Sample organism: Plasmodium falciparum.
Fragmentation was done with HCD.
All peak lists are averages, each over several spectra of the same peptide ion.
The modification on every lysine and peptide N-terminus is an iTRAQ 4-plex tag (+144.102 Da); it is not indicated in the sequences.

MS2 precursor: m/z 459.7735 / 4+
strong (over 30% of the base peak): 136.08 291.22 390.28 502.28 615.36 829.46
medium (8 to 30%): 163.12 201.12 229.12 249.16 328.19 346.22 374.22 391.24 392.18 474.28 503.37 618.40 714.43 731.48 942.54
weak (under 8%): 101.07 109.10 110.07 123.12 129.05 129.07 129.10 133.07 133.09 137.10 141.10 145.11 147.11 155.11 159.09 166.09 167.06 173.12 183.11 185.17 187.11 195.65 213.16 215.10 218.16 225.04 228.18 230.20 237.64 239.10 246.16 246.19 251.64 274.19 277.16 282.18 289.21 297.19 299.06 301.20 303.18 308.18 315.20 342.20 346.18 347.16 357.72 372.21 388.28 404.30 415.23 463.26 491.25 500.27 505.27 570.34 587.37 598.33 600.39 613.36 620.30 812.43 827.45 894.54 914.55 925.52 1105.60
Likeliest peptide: TGAQLVDLYIDLVK (confident, 99%)
Elemental formula: C79[13C]6H142N18[15N]2O24 | Theoretical neutral mass: 1835.0648 Da | Intensity explained: 84% | Bonds covered: 13 of 13 | From protein: Enolase (ENO, Q8IJN7) | Species: Plasmodium falciparum
Assigned peaks: imm(Q) = 101.07 | internal-GA = 129.07 | imm(Y) = 136.08 | cleaved tag = 145.11 | internal-LV-CO = 185.17 | internal-VD-CO = 187.11 | y2^2 = 195.65 | internal-DL-CO = 201.12 | internal-LV = 213.16 | internal-VD = 215.10 | a1 = 218.16 | internal-DL = 229.12 | b1 = 246.16 | internal-LY-CO = 249.16 | y1-NH3 = 274.19 | internal-LY = 277.16 | y1 = 291.22 | b2 = 303.18 | internal-LVD = 328.19 | internal-IDL = 342.20 | a3 = 346.22 | b3 = 374.22 | y2 = 390.28 | internal-DLY = 392.18 | a4 = 474.28 | internal-VDLY = 491.25 | b4 = 502.28 | y3 = 503.37 | internal-DLYI = 505.27 | a5 = 587.37 | b5-NH3 = 598.33 | y4-H2O = 600.39 | b5 = 615.36 | y4 = 618.40 | b6 = 714.43 | y5 = 731.48 | b7-NH3 = 812.43 | b7 = 829.46 | y6 = 894.54 | a8 = 914.55 | b8-NH3 = 925.52 | b8 = 942.54 | b9 = 1105.60